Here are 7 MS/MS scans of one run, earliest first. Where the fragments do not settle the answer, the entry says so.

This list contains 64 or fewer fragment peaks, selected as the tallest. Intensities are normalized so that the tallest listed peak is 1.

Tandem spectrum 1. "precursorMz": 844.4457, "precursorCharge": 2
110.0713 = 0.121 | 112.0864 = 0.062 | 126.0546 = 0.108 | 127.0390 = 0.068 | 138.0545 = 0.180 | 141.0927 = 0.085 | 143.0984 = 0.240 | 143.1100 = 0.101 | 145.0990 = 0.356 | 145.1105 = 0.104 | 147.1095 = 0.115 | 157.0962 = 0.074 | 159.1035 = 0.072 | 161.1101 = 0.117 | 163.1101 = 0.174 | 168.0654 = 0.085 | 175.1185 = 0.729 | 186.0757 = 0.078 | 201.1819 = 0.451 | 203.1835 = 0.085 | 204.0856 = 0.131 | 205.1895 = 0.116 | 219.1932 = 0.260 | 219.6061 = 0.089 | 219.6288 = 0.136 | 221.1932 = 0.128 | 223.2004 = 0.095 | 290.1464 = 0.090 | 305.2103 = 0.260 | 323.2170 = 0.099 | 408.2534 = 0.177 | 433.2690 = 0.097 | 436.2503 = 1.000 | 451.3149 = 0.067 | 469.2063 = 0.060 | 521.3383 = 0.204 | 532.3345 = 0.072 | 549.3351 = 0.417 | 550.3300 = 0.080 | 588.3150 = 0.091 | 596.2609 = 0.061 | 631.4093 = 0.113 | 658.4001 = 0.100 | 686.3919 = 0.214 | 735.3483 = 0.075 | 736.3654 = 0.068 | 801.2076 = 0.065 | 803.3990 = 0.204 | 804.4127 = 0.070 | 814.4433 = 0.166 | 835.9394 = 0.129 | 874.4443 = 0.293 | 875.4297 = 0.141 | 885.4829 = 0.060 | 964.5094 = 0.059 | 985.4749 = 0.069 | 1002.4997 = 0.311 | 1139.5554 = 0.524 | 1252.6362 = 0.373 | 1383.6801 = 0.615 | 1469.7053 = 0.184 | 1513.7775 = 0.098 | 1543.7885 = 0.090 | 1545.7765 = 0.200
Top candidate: (+304.21)-MLHQASQAQVDR (confidence 0.99)
Molecular formula: C63[13C]7H118N23[15N]O22S
Theoretical neutral mass: 1686.8778 Da
Matched intensity: 50%
Bonds covered: 8 of 11
Order not fixed by the main ion series: S6-Q7, A8-V10
Labelled peaks:
110.0713: imm. H
112.0864: imm. R-NH3
175.1185: y1
290.1464: y2
305.2103: cleaved tag
408.2534: a1
436.2503: b1
521.3383: a2
549.3351: b2
588.3150: y5
658.4001: a3
686.3919: b3
803.3990: y7
814.4433: b4
835.9394: parent-NH3 2+
874.4443: y8
885.4829: b5
985.4749: y9-NH3
1002.4997: y9
1139.5554: y10
1252.6362: y11
1513.7775: b11

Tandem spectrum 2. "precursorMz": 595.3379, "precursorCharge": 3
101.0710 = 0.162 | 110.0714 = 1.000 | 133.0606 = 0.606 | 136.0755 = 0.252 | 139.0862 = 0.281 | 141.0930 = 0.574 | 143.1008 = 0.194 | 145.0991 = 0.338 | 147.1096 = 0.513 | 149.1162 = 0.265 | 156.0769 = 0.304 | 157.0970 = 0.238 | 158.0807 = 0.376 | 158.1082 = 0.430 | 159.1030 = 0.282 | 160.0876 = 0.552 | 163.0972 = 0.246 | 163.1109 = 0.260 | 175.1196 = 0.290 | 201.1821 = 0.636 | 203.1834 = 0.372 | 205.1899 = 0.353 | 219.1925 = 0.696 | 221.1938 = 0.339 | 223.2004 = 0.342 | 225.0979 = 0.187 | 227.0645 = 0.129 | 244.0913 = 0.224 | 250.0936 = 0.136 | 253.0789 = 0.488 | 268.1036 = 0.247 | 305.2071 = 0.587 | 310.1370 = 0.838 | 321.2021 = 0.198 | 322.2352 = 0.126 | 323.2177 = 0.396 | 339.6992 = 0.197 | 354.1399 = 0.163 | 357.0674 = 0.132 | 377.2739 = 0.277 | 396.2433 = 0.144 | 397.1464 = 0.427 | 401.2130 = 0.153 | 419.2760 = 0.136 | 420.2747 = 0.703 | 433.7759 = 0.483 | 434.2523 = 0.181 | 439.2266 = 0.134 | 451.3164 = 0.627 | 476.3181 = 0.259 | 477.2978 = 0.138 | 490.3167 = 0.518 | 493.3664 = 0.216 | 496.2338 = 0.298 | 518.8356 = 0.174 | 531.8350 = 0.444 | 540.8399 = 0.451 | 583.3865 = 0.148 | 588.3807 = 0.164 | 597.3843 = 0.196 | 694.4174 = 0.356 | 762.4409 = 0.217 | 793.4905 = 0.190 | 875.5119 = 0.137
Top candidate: (+304.21)-EK(+304.21)ITITNDQN (confidence 0.99)
Molecular formula: C62[13C]14H130N20[15N]2O26
Theoretical neutral mass: 1782.9937 Da
Matched intensity: 20%
Bonds covered: 7 of 9
Order not fixed by the main ion series: T6-D8
Labelled peaks:
101.0710: imm. Q
133.0606: y1
244.0913: y2-NH3
305.2071: cleaved tag
433.7759: b2 2+
434.2523: b1
490.3167: b3 2+
531.8350: b4-H2O 2+
540.8399: b4 2+
588.3807: b5-H2O 2+
597.3843: b5 2+
762.4409: b8 2+

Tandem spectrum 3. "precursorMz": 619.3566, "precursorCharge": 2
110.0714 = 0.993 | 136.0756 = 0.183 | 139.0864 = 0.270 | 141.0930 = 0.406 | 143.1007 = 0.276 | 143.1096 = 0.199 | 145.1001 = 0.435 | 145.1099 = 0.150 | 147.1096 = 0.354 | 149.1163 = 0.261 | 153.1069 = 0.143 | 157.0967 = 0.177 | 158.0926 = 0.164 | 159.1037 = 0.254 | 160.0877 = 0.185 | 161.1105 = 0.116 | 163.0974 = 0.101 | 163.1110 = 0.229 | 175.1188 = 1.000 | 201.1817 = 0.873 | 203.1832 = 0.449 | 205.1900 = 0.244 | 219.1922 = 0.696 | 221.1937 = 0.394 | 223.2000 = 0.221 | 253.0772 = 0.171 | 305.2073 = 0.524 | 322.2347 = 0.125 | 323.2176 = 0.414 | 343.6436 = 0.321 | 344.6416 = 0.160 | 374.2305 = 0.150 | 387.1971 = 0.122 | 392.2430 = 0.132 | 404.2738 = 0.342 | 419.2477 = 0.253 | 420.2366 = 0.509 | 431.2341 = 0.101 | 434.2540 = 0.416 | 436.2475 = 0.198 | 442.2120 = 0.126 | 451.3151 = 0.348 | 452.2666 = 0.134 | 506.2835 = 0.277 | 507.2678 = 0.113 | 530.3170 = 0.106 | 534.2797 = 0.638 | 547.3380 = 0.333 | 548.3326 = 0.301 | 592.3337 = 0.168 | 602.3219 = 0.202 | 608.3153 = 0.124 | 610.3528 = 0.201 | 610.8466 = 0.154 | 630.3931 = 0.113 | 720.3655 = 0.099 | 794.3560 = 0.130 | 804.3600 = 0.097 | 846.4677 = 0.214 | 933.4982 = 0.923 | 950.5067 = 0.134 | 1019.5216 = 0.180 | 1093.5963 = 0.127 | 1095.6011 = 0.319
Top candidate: (+304.21)-SSEVTAALR (confidence 0.50); else anything else (confidence 0.50)
Labelled peaks:
158.0926: y1-NH3
175.1188: y1
392.2430: b1
608.3153: b3
610.3528: parent-H2O 2+
610.8466: parent-NH3 2+
630.3931: y6
846.4677: y8
950.5067: b7

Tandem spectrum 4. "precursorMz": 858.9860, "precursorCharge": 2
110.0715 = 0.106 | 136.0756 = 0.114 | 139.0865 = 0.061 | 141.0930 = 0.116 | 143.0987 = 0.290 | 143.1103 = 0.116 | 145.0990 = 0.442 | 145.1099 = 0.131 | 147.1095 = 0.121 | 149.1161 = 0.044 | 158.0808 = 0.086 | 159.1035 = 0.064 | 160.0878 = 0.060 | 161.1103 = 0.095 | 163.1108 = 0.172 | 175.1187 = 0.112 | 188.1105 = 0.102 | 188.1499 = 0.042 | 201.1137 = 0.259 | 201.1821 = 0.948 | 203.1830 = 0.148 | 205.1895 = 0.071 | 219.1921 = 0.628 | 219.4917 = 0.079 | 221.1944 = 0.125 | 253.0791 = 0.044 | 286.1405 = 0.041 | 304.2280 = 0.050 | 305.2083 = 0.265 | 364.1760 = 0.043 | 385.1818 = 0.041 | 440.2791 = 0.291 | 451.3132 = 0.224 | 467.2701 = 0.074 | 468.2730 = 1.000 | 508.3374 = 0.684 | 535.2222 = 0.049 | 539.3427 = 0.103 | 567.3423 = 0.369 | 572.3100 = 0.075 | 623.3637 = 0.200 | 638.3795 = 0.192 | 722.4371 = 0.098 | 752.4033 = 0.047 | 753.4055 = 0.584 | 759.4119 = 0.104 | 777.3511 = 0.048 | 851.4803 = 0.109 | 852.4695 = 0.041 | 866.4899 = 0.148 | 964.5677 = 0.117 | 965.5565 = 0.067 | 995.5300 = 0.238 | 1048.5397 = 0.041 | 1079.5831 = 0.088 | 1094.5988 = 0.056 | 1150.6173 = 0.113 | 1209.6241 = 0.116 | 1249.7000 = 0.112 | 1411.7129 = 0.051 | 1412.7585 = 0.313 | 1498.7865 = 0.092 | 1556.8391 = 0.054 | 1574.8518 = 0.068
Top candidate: (+304.21)-YVADIEVDGK(+304.21) (confidence 0.99)
Molecular formula: C63[13C]14H125N17[15N]2O24
Theoretical neutral mass: 1715.9555 Da
Matched intensity: 44%
Bonds covered: 9 of 9
Order not fixed by the main ion series: none
Labelled peaks:
136.0756: imm. Y
286.1405: internal VAD
440.2791: a1
451.3132: y1
468.2730: b1
508.3374: y2
539.3427: a2
567.3423: b2
623.3637: y3
638.3795: b3
722.4371: y4
753.4055: b4
851.4803: y5
866.4899: b5
995.5300: b6
1079.5831: y7
1094.5988: b7
1150.6173: y8
1209.6241: b8
1249.7000: y9

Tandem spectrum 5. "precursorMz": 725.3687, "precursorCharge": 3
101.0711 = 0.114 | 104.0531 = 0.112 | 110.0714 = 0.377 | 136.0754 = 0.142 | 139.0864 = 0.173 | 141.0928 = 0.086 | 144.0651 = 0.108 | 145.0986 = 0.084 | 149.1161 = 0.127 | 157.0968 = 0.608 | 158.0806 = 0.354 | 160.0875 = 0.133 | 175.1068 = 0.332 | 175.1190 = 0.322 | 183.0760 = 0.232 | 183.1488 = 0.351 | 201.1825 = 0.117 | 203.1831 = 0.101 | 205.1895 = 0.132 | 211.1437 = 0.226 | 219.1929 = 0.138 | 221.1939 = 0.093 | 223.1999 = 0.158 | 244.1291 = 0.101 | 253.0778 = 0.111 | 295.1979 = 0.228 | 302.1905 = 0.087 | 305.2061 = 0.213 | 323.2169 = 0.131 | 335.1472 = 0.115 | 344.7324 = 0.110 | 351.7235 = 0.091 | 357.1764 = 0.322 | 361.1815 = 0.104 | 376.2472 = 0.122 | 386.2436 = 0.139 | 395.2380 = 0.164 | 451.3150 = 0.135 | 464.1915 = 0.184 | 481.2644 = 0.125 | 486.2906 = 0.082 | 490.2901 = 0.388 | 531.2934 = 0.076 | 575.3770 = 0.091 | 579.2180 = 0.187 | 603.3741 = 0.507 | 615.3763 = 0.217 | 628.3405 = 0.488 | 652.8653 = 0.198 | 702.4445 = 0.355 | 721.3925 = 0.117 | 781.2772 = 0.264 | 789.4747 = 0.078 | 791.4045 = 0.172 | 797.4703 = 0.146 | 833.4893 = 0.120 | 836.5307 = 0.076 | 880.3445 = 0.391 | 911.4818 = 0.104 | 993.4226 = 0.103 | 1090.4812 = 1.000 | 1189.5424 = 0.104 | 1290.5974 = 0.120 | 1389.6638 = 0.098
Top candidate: (+304.21)-ANIVMSGGTTM(+15.99)YPGIADR (confidence 0.95)
Molecular formula: C85[13C]7H152N25[15N]O30S2
Theoretical neutral mass: 2173.0814 Da
Matched intensity: 26%
Bonds covered: 10 of 17
Order not fixed by the main ion series: S6-M11, G14-I15, A16-D17
Labelled peaks:
104.0531: imm. M
136.0754: imm. Y
175.1190: y1
357.1764: internal GIAD
361.1815: y3
376.2472: b1
490.2901: b2
531.2934: y5
575.3770: a3
603.3741: b3
628.3405: y6
702.4445: b4
791.4045: y7
833.4893: b5

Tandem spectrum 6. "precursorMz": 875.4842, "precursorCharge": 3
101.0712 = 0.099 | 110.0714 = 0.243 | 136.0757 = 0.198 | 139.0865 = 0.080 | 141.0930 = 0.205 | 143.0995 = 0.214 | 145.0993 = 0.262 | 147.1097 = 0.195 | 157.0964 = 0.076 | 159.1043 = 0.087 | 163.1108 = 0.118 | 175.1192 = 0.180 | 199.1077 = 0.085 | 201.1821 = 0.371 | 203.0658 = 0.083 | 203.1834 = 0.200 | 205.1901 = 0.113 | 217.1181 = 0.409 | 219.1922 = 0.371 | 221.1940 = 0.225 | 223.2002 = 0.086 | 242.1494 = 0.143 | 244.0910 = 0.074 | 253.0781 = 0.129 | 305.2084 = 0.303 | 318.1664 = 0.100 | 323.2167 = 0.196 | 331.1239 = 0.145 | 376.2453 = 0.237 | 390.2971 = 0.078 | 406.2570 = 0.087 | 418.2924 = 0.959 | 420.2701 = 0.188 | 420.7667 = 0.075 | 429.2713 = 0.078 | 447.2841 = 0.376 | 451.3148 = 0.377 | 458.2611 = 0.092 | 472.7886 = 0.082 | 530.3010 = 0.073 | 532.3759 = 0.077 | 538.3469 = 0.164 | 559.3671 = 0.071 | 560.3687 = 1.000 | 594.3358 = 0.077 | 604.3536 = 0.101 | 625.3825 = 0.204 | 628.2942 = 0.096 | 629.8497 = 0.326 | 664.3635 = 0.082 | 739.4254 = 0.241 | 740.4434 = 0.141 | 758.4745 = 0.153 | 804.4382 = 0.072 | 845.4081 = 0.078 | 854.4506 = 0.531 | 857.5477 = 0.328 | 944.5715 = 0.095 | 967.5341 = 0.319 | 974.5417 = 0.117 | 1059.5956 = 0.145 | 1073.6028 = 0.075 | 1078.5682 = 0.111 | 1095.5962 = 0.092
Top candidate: (+304.21)-AALPTVSDQASALQLN(+0.98)NSSK(+304.21) (confidence 0.95)
Molecular formula: C98[13C]14H190N30[15N]2O39
Theoretical neutral mass: 2623.4278 Da
Matched intensity: 39%
Bonds covered: 14 of 19
Order not fixed by the main ion series: P4-T5, Q9-L13
Labelled peaks:
101.0712: imm. Q
331.1239: internal SDQ
376.2453: b1
429.2713: b2-H2O
447.2841: b2
451.3148: y1
532.3759: a3
538.3469: y2
560.3687: b3
625.3825: y3
628.2942: internal PTVSDQ
739.4254: y4
758.4745: b5
854.4506: y5
857.5477: b6
944.5715: b7
967.5341: y6
1059.5956: b8
1078.5682: y7-NH3
1095.5962: y7

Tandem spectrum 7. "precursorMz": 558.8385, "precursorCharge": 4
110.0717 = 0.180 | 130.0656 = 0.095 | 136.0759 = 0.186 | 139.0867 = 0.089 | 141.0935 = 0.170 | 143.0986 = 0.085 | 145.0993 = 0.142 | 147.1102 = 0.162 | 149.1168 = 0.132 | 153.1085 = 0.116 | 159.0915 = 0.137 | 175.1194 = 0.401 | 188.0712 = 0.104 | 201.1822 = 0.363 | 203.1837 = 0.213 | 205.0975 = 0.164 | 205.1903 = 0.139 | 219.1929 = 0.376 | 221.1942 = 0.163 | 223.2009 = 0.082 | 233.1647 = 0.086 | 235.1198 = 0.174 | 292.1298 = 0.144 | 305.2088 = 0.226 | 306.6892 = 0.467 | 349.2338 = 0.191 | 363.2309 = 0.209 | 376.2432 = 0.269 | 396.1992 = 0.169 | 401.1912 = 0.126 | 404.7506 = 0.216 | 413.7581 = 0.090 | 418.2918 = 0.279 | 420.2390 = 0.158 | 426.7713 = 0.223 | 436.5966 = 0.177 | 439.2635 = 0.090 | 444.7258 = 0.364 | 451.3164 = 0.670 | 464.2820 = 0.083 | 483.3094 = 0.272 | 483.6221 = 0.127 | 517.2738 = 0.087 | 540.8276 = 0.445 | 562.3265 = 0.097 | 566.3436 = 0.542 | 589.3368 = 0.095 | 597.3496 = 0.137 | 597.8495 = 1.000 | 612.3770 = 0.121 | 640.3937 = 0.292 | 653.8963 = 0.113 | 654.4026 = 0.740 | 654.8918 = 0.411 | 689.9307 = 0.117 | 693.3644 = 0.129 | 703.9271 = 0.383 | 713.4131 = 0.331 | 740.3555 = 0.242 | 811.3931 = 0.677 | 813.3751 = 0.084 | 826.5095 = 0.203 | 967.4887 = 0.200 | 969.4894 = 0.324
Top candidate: (+304.21)-DK(+304.21)LN(+0.98)NLVLFDK(+304.21) (confidence 0.95); else (+304.21)-DK(+304.21)LNN(+0.98)LVLFDK(+304.21) (confidence 0.05)
These differ only in where the modification sits.
Molecular formula: C81[13C]21H170N23[15N]3O28
Theoretical neutral mass: 2231.3293 Da
Matched intensity: 29%
Bonds covered: 9 of 10
Order not fixed by the main ion series: L6-V7
Labelled peaks, assuming the first:
404.7506: y4-H2O 2+
413.7581: y4 2+
420.2390: b1
426.7713: b2 2+
451.3164: y1
483.3094: b3 2+
540.8276: b4 2+
566.3436: y2
589.3368: b5-NH3 2+
597.8495: b5 2+
703.9271: b7 2+
713.4131: y3

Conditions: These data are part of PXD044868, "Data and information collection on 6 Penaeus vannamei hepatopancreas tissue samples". Sample origin: Penaeus vannamei. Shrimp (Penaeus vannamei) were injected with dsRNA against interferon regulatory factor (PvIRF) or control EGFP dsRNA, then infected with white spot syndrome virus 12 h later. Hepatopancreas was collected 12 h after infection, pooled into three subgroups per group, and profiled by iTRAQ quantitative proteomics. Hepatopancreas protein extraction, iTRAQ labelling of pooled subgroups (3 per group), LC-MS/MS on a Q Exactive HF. Proteins were digested with trypsin. Spectra from Q Exactive HF.